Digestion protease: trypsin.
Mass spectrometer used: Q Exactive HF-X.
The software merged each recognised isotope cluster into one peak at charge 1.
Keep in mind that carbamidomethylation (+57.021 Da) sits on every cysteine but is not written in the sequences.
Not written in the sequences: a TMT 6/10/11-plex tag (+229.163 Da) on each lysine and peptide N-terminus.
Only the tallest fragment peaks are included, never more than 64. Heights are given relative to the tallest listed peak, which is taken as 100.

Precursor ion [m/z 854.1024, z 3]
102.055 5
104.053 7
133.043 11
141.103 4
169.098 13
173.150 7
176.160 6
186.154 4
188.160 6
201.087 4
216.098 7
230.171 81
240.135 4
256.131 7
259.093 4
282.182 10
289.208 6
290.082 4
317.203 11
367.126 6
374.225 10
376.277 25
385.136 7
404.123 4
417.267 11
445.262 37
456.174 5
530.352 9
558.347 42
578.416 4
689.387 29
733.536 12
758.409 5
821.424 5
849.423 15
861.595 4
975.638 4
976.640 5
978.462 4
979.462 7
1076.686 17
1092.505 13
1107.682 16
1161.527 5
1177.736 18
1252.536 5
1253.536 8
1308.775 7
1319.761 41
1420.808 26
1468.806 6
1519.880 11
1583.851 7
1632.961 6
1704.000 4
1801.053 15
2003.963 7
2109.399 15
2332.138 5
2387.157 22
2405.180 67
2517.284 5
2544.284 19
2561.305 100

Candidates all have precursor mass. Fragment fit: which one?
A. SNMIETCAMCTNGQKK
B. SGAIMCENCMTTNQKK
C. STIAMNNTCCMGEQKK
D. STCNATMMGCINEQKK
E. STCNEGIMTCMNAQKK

Choose B, SGAIMCENCMTTNQKK.

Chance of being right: 0.99
Fragment annotation:
102.055	imm(E)
104.053	imm(M)
133.043	imm(C(cam))
230.171	whole tag
289.208	a1
317.203	b1
374.225	b2
376.277	y1
404.123	int. CEN
417.267	a3
445.262	b3
530.352	a4
558.347	b4
689.387	b5
733.536	y2
821.424	a6
849.423	b6
861.595	y3
975.638	y4
978.462	b7
1076.686	y5
1092.505	b8
1177.736	y6
1252.536	b9
1308.775	y7
1468.806	y8